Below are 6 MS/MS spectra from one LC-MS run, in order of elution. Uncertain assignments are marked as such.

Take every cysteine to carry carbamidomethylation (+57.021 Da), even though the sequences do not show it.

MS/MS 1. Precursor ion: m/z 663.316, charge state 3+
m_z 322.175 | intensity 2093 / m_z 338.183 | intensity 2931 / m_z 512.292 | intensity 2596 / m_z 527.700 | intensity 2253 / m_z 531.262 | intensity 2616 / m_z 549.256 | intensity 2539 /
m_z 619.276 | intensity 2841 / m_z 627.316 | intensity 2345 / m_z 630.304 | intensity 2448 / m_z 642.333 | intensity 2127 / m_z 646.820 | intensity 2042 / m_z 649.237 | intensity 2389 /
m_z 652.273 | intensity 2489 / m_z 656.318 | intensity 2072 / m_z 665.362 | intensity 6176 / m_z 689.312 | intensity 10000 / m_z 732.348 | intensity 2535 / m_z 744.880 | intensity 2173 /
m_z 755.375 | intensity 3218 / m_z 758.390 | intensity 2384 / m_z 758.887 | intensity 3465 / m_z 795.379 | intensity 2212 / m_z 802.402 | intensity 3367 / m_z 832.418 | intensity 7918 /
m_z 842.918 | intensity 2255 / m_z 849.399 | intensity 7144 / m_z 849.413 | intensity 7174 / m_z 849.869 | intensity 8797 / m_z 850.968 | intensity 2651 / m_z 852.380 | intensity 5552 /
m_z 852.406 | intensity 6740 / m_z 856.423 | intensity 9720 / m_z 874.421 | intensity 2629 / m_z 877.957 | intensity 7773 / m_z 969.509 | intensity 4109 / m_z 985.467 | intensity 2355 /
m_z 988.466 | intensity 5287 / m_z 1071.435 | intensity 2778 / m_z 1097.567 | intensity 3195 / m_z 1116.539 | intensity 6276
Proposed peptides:
* GVM[Oxidation]ETEEVQLTQDSLHR (very likely)
Residues the ladder does not order: G1-V8, S14-R17
Assigned peaks: {"y7": 856.423, "y8": 969.509, "y6": 755.375, "y9": 1097.567, "y4": 512.292, "y5": 627.316}

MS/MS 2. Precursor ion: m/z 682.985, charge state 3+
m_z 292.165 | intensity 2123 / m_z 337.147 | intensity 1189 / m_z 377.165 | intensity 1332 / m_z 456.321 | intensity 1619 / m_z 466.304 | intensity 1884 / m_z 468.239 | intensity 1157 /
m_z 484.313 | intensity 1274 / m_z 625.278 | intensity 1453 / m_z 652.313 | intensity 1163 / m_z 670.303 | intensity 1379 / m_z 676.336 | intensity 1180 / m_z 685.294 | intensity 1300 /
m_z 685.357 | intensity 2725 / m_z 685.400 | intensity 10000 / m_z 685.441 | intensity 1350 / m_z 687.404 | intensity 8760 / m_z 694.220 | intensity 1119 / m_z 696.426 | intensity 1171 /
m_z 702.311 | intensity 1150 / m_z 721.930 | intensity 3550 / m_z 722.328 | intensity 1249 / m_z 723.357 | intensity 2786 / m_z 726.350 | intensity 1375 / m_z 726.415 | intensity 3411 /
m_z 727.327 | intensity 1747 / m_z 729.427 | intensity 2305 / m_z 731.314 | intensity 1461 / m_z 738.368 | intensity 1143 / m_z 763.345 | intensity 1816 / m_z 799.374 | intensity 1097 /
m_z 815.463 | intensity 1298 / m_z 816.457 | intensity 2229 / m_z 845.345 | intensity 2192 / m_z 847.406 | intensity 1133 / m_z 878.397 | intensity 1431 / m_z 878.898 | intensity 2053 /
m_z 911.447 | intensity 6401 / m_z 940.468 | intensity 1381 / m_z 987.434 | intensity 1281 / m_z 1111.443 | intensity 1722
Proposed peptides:
* YKTEFQSHDPEFDYLK (very likely)
Residues the ladder does not order: Y1-K2, T3-E4, F5-D9, P10-E11, F12-K16
Assigned peaks: {"y7": 911.447, "y5": 685.357, "b2": 292.165, "y14^2+i": 878.898, "y12^2": 763.345, "y14^2": 878.397}

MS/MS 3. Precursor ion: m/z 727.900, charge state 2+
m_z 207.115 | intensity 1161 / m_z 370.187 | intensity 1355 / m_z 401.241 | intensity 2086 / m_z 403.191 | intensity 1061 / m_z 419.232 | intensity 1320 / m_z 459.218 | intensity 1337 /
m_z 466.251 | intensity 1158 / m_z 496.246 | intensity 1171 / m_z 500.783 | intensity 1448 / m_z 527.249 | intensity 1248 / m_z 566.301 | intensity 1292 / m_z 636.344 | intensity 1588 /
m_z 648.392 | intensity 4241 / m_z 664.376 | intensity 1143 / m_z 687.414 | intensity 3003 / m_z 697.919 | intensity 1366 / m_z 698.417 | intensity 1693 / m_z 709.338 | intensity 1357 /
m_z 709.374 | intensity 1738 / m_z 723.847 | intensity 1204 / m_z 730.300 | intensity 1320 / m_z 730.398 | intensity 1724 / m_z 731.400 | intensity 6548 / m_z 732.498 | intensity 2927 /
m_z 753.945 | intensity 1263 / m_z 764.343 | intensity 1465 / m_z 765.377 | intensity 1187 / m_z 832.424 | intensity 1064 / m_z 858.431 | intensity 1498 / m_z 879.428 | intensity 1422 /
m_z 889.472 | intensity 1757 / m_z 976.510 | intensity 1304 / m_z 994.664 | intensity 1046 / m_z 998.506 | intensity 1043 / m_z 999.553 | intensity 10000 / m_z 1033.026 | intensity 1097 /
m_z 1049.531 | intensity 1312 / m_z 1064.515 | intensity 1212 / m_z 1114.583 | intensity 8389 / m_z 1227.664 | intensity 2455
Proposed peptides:
* NLIDPSQAAAVSIR (very likely)
Residues the ladder does not order: N1-L2, P5-Q7, A8-R14
Assigned peaks: {"y10": 999.553, "y11": 1114.583, "y7": 687.414, "y12": 1227.664}

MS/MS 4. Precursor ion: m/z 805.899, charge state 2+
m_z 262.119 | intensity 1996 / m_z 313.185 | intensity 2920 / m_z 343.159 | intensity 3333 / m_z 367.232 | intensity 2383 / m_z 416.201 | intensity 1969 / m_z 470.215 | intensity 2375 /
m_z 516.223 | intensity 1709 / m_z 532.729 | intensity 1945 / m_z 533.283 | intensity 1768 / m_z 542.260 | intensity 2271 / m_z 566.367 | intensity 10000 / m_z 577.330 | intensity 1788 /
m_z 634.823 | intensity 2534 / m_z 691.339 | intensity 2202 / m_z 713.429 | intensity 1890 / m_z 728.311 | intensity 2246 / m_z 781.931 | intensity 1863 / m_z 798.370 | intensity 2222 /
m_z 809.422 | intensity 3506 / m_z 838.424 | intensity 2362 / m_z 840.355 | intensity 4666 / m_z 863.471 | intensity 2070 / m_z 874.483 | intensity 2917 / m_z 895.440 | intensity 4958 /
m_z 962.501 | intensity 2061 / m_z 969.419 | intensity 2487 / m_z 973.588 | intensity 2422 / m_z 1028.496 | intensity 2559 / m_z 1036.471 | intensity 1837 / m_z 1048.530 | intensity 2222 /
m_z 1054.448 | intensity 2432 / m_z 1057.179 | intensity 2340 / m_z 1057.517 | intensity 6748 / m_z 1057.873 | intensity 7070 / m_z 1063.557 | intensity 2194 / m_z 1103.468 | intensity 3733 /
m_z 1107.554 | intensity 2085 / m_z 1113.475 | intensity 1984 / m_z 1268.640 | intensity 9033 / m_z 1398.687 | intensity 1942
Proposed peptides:
* NVEPIYGFASGGPFR (very likely)
Residues the ladder does not order: N1-E3, P4-Y6, F8-S10, G11-R15
Assigned peaks: {"y12": 1268.640, "y9": 895.440, "b3": 343.159, "y12^2": 634.823, "y8": 838.424, "y5": 533.283}

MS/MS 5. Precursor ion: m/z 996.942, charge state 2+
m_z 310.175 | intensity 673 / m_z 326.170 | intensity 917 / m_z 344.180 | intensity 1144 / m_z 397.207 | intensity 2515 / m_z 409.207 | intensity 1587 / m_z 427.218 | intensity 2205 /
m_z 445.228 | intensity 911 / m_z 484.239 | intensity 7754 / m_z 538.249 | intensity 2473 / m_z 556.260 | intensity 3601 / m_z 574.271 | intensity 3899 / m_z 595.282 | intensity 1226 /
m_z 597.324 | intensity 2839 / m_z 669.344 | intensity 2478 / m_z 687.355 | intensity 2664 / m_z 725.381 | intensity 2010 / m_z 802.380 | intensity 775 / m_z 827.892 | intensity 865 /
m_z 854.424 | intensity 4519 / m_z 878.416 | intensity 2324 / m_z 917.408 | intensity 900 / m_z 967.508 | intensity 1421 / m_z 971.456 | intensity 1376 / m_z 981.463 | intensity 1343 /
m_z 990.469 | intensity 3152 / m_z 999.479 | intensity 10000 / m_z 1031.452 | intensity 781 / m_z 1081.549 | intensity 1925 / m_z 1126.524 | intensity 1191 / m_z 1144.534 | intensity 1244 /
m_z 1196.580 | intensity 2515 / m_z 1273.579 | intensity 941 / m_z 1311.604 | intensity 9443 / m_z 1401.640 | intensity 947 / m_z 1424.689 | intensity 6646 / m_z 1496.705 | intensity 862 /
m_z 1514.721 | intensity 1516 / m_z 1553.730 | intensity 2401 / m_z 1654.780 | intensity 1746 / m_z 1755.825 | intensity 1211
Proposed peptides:
* YDAEEDSLVTEFYQQR (toss-up)
Assigned peaks: {"y12": 1514.721, "y7": 971.456, "y12-H2O": 1496.705}

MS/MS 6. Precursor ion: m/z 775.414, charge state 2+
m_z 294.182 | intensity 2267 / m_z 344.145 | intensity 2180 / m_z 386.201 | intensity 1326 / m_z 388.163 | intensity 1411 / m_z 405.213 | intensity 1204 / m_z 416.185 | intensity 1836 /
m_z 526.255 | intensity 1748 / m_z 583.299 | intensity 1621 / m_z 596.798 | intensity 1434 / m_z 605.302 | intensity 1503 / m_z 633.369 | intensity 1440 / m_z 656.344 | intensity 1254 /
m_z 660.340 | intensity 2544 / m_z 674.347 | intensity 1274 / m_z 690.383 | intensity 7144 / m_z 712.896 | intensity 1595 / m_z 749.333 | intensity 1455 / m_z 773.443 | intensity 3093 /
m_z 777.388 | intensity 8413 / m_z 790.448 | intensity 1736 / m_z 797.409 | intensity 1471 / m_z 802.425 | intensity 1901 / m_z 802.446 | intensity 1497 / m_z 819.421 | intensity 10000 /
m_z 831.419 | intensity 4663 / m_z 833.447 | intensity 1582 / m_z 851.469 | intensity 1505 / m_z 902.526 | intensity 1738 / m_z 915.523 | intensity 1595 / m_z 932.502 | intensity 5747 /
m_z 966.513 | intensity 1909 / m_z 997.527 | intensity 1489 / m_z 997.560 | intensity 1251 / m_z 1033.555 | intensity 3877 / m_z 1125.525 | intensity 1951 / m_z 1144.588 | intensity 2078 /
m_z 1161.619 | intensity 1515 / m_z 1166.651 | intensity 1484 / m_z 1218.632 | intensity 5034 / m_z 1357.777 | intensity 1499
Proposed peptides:
* ALFGQTIEGPLEFK (near certain)
Residues the ladder does not order: A1-F3, P10-E12, F13-K14
Assigned peaks: {"y7": 819.421, "y6": 690.383, "y8": 932.502, "y11": 1218.632, "y9": 1033.555, "y2": 294.182, "y10-NH3": 1144.588, "y10": 1161.619, "y5": 633.369, "y12-H2O^2": 674.347, "y3-H2O": 405.213}

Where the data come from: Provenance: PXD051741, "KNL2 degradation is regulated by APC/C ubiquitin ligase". The sample under study is from Arabidopsis thaliana. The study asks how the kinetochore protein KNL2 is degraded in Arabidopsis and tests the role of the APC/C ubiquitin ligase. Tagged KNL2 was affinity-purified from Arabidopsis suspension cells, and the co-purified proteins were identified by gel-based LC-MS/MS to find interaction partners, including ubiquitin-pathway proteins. Cleaved with trypsin. Spectra were acquired on maXis.